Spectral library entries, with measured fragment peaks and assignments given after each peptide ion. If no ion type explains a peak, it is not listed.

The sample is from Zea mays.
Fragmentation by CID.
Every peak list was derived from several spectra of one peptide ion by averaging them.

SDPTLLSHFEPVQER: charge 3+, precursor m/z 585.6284
BEGIN PEAKS
432.215  12 y3
518.269  100 y13(3+)
531.281  10 y4
564.769  19 y9(2+)
621.309  35 y10(2+)
628.335  69 y5
677.852  27 y11(2+)
678.351  28 y11(2+) isotope
719.366  12 y12-18(2+)
719.864  12 y12-17(2+)
728.372  59 y12(2+)
757.376  27 y6
767.901  7 y13-18(2+)
776.898  97 y13(2+)
1041.510  13 y8
END PEAKS
Confidence: 99%